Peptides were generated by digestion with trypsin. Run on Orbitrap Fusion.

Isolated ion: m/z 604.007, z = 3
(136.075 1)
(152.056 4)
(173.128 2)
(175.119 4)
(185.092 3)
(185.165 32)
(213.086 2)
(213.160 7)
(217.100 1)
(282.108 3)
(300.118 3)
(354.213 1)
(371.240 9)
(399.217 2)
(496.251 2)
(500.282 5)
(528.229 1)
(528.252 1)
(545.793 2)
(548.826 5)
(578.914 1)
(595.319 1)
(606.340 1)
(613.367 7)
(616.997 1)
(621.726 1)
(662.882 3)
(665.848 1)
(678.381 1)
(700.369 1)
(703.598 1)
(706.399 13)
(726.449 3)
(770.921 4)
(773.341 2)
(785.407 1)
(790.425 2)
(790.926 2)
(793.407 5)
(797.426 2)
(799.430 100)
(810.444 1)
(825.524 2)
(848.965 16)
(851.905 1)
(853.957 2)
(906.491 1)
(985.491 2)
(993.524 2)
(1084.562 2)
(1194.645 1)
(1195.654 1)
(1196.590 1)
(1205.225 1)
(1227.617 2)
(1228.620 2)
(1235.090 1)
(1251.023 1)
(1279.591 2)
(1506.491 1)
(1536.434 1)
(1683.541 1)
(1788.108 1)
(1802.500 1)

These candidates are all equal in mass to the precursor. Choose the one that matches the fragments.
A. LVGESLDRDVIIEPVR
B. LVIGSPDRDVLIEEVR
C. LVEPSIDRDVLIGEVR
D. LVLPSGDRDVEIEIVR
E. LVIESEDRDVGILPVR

A, sequence LVGESLDRDVIIEPVR. Matches (b and y ions) = 16 for A, 4 for B, 4 for C, 4 for D and 6 for E.

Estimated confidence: near certain, 99%
Assignments:
mz,ion
175.119,y1
185.165,a2
213.160,b2
354.213,y3-NH3
371.240,y3
500.282,y4
548.826,y9++
606.340,y10++
613.367,y5
662.882,y11++
706.399,y12++
726.449,y6
770.921,y13++
790.425,y14-H2O++
790.926,y14-H2O++ iso1
799.430,y14++
825.524,y7
848.965,y15++
985.491,b9
1084.562,b10
1194.645,y10-NH3
1195.654,y10-NH3 iso1